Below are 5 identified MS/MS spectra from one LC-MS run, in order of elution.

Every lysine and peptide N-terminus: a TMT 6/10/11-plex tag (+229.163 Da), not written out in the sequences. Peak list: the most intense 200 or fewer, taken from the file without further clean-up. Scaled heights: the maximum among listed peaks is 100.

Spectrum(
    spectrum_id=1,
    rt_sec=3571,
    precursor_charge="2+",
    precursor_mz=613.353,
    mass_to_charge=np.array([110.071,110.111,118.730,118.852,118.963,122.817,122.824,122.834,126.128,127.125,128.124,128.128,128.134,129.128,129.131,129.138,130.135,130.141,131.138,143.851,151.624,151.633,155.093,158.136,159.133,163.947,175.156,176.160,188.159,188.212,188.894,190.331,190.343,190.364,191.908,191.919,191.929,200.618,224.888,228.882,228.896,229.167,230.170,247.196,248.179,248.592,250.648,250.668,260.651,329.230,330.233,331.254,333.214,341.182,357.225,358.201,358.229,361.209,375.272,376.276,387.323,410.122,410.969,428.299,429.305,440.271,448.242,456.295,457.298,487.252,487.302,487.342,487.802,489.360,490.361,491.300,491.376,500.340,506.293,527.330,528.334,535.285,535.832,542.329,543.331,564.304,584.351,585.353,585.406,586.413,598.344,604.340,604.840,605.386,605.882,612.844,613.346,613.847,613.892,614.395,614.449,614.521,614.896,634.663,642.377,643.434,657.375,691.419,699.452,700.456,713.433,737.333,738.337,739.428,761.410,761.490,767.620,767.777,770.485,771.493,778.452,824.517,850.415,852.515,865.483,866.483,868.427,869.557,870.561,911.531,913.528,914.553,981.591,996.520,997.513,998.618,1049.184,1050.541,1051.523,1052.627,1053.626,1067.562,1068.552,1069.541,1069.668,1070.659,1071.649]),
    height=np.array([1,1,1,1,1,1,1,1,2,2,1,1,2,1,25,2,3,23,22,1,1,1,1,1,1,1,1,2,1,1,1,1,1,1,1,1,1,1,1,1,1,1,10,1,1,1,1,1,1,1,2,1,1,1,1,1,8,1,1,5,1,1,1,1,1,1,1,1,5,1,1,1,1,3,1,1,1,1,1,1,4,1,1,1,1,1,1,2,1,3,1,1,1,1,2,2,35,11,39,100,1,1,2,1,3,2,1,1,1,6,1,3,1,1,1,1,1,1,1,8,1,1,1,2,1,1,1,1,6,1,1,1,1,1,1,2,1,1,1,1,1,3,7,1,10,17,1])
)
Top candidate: MSSSDLK, probability 90%
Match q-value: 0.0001
Taxon: Lacticaseibacillus rhamnosus
Annotation: 126.128 is reporter | 127.125 is reporter | 128.124 is reporter | 128.128 is reporter | 128.134 is reporter | 129.128 is reporter | 129.131 is reporter | 129.138 is reporter | 130.135 is reporter | 130.141 is reporter | 131.138 is reporter | 230.170 is tag ion | 333.214 is a1+ | 361.209 is b1+ | 376.276 is y1+ | 448.242 is b2+ | 489.360 is y2+ | 490.361 is y2+ isotope | 604.340 is precursor-H2O++ | 604.840 is precursor-H2O++ isotope | 613.346 is precursor++ | 613.847 is precursor++ isotope | 691.419 is y4+ | 737.333 is b5+ | 738.337 is b5+ isotope | 778.452 is y5+ | 850.415 is b6+ | 865.483 is y6+ | 866.483 is y6+ isotope

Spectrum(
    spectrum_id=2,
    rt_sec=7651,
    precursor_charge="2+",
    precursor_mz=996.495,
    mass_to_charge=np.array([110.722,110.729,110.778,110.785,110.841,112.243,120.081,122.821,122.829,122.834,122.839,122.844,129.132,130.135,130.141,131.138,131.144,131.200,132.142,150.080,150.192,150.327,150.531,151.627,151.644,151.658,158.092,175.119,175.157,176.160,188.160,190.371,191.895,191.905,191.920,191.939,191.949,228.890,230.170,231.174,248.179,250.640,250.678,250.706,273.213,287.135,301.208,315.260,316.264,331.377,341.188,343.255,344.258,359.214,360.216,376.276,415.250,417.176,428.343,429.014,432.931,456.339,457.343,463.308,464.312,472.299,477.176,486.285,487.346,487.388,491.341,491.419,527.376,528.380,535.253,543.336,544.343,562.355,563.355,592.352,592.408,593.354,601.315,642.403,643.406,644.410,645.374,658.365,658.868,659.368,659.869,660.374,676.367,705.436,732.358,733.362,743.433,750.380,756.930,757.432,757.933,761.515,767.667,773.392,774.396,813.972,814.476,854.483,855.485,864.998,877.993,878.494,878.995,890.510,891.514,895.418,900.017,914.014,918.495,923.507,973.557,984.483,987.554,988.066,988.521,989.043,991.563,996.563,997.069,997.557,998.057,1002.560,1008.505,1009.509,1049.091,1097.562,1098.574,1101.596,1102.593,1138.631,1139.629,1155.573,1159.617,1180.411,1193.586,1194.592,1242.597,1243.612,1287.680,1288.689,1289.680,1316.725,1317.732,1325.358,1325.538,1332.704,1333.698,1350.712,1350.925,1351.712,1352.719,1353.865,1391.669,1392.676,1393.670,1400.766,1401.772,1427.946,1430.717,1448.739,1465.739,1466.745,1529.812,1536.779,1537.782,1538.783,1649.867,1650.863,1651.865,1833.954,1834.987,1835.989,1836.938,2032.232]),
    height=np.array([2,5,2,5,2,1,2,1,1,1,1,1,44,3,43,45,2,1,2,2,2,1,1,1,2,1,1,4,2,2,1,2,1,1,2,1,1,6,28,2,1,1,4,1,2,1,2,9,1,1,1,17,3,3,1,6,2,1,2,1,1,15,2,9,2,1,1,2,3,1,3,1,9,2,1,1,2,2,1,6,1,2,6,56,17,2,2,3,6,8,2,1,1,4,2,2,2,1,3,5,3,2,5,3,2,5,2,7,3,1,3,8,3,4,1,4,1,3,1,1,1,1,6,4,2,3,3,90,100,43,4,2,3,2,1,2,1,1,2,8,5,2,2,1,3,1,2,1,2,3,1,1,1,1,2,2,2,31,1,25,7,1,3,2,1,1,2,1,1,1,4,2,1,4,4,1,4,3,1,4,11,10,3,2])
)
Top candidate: ANADMYLFSPYSVER, probability 90%
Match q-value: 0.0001
Annotation: 120.081 is F immonium | 129.132 is reporter | 130.135 is reporter | 130.141 is reporter | 131.138 is reporter | 131.144 is reporter | 132.142 is reporter isotope | 158.092 is y1-NH3+ | 175.119 is y1+ | 230.170 is tag ion | 231.174 is tag ion isotope | 273.213 is a1+ | 287.135 is y2-NH3+ | 301.208 is b1+ | 415.250 is b2+ | 486.285 is b3+ | 601.315 is b4+ | 732.358 is b5+ | 750.380 is y6+ | 895.418 is b6+ | 984.483 is y8+ | 1008.505 is b7+ | 1009.509 is b7+ isotope | 1097.562 is y9+ | 1098.574 is y9+ isotope | 1155.573 is b8+ | 1242.597 is b9+ | 1391.669 is y11+ | 1392.676 is y11+ isotope | 1393.670 is y11+ 2nd isotope

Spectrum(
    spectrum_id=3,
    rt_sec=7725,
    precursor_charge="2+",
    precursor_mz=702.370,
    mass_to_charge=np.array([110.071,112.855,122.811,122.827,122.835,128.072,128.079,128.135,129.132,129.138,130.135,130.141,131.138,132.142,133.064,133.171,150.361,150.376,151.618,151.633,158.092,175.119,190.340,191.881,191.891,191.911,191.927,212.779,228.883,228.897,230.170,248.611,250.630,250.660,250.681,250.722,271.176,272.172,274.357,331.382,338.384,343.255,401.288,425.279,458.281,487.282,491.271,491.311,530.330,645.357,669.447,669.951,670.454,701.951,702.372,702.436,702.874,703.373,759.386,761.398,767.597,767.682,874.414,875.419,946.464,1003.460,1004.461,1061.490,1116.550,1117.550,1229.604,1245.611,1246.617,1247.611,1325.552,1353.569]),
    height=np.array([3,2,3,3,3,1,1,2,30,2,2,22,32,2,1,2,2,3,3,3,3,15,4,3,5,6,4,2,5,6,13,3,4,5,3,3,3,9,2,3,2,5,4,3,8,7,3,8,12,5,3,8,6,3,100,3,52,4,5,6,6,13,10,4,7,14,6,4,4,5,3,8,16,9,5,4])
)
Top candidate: LDWDDEILR, probability 99%
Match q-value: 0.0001
Taxon: Lacticaseibacillus rhamnosus
Annotation: 128.135 is reporter | 129.132 is reporter | 129.138 is reporter | 130.135 is reporter | 130.141 is reporter | 131.138 is reporter | 132.142 is reporter isotope | 158.092 is y1-NH3+ | 175.119 is y1+ | 230.170 is tag ion | 271.176 is y2-NH3+ | 343.255 is b1+ | 401.288 is y3+ | 458.281 is b2+ | 530.330 is y4+ | 645.357 is y5+ | 702.372 is precursor++ | 702.874 is precursor++ isotope | 703.373 is precursor++ 2nd isotope | 759.386 is b4+ | 874.414 is b5+ | 875.419 is b5+ isotope | 946.464 is y7+ | 1003.460 is b6+ | 1004.461 is b6+ isotope | 1061.490 is y8+ | 1116.550 is b7+ | 1117.550 is b7+ isotope

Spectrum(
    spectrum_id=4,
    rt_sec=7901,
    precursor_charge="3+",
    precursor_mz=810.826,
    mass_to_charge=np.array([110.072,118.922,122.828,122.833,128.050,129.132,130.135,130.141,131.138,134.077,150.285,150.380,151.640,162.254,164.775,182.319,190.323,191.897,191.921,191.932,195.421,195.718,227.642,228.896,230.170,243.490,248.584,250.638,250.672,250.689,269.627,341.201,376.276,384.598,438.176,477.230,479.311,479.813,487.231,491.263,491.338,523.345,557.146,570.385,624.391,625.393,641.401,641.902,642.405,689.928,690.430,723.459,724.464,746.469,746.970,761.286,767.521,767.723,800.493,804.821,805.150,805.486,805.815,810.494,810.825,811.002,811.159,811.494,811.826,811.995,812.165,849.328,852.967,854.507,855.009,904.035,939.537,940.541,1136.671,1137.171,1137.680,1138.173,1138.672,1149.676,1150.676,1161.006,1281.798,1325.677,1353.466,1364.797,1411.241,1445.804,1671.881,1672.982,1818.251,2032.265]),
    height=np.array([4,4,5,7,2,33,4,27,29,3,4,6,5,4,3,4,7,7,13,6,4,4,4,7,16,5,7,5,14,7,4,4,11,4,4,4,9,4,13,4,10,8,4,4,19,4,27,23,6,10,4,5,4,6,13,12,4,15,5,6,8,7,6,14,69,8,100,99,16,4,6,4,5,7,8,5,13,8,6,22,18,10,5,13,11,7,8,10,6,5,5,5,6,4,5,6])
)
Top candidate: IEQKPLNPIESVTFK, probability 99%
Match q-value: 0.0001
Taxon: Lacticaseibacillus rhamnosus
Annotation: 129.132 is reporter | 130.135 is reporter | 130.141 is reporter | 131.138 is reporter | 230.170 is tag ion | 376.276 is y1+ | 479.311 is b4++ | 479.813 is b4++ isotope | 523.345 is y2+ | 624.391 is y3+ | 625.393 is y3+ isotope | 641.401 is b7++ | 641.902 is b7++ isotope | 642.405 is b7++ 2nd isotope | 689.928 is b8++ | 690.430 is b8++ isotope | 723.459 is y4+ | 724.464 is y4+ isotope | 746.469 is b9++ | 804.821 is precursor-H2O+++ | 805.150 is precursor-H2O+++ isotope | 805.486 is precursor-H2O+++ 2nd isotope | 805.815 is precursor-H2O+++ 3rd isotope | 810.825 is precursor+++ | 811.159 is precursor+++ isotope | 811.494 is precursor+++ 2nd isotope | 811.826 is precursor+++ 3rd isotope | 854.507 is b11++ | 855.009 is b11++ isotope | 904.035 is b12++ | 939.537 is y6+ | 940.541 is y6+ isotope | 1149.676 is y8+ | 1150.676 is y8+ isotope | 1281.798 is b7+

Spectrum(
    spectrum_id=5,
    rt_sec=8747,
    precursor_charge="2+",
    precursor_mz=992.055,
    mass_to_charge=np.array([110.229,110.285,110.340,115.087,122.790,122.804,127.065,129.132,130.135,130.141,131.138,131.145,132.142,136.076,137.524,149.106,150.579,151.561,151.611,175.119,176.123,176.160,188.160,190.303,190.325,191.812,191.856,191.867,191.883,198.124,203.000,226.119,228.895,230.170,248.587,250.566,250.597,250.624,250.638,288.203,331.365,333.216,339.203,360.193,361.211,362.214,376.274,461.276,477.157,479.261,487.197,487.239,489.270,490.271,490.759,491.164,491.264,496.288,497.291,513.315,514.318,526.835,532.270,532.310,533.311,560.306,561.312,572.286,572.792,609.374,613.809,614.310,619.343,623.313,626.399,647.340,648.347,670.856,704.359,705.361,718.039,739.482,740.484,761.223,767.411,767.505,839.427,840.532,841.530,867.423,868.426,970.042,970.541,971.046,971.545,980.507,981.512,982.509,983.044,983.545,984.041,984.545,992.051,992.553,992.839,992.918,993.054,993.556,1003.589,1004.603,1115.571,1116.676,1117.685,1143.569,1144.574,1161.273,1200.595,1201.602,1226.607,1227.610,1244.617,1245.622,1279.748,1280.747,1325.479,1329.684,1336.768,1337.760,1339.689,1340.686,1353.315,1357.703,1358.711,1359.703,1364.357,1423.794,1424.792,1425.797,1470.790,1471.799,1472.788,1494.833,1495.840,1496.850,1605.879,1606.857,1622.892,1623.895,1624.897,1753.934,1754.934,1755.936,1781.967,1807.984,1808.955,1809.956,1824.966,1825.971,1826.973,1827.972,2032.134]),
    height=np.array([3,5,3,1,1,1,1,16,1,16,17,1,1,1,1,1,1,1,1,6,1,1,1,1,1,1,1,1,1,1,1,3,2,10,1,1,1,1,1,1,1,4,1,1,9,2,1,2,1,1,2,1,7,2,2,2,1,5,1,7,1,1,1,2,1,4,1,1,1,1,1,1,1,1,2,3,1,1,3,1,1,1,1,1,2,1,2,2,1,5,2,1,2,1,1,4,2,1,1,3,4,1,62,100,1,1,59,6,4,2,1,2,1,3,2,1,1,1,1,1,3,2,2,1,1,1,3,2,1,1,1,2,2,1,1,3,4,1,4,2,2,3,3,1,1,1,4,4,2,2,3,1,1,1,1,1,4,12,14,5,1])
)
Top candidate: MQASGYLYTILPQLR, probability 99%
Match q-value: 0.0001
Annotation: 129.132 is reporter | 130.135 is reporter | 130.141 is reporter | 131.138 is reporter | 131.145 is reporter | 132.142 is reporter isotope | 136.076 is Y immonium | 175.119 is y1+ | 176.123 is y1+ isotope | 198.124 is int. PQ-CO | 226.119 is int. PQ | 230.170 is tag ion | 288.203 is y2+ | 333.216 is a1+ | 339.203 is int. LPQ | 361.211 is b1+ | 362.214 is b1+ isotope | 461.276 is a2+ | 489.270 is b2+ | 490.271 is b2+ isotope | 496.288 is y4-NH3+ | 497.291 is y4-NH3+ isotope | 513.315 is y4+ | 514.318 is y4+ isotope | 532.310 is a3+ | 533.311 is a3+ isotope | 560.306 is b3+ | 561.312 is b3+ isotope | 609.374 is y5-NH3+ | 619.343 is a4+ | 626.399 is y5+ | 647.340 is b4+ | 648.347 is b4+ isotope | 704.359 is b5+ | 705.361 is b5+ isotope | 739.482 is y6+ | 740.484 is y6+ isotope | 839.427 is a6+ | 840.532 is y7+ | 841.530 is y7+ isotope | 867.423 is b6+ | 868.426 is b6+ isotope | 980.507 is b7+ | 981.512 is b7+ isotope | 982.509 is b7+ 2nd isotope | 983.044 is precursor-H2O++ | 983.545 is precursor-NH3++ | 984.041 is precursor-NH3++ isotope | 984.545 is precursor-NH3++ 2nd isotope | 992.051 is precursor++ | 992.553 is precursor++ isotope | 993.054 is precursor++ 2nd isotope | 993.556 is precursor++ 3rd isotope | 1003.589 is y8+ | 1115.571 is a8+ | 1116.676 is y9+ | 1117.685 is y9+ isotope | 1143.569 is b8+ | 1144.574 is b8+ isotope | 1226.607 is b9-H2O+ | 1227.610 is b9-H2O+ isotope | 1244.617 is b9+ | 1245.622 is b9+ isotope | 1279.748 is y10+ | 1280.747 is y10+ isotope | 1336.768 is y11+ | 1337.760 is y11+ isotope | 1339.689 is b10-H2O+ | 1340.686 is b10-H2O+ isotope | 1357.703 is b10+ | 1358.711 is b10+ isotope | 1359.703 is b10+ 2nd isotope | 1423.794 is y12+ | 1424.792 is y12+ isotope | 1425.797 is y12+ 2nd isotope | 1470.790 is b11+ | 1471.799 is b11+ isotope | 1494.833 is y13+ | 1495.840 is y13+ isotope | 1496.850 is y13+ 2nd isotope | 1622.892 is y14+ | 1623.895 is y14+ isotope | 1624.897 is y14+ 2nd isotope

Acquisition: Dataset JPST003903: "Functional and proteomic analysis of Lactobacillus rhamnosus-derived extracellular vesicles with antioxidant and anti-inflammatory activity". This one is from Lacticaseibacillus rhamnosus. The study compares the proteomes of naturally secreted extracellular vesicles (EVs) and artificially generated cell-derived vesicles (CDVs) from a water kefir isolate of Lactobacillus rhamnosus. The vesicle types were also compared in antioxidant and anti-inflammatory cell assays. Six samples were TMT 6-plex labelled and pooled into one LC-MS/MS run. Sample conditions: strain: BS-Pro-8 (KCTC 15876BP); material: bacterial vesicles (extracellular vesicles and cell-derived vesicles, pooled); method: TMT 6-plex, nano-LC C18, Orbitrap Exploris 480; tmt channels: extracellular vesicles and cell-derived vesicles. The digesting enzyme was trypsin. Fragmentation mode: HCD.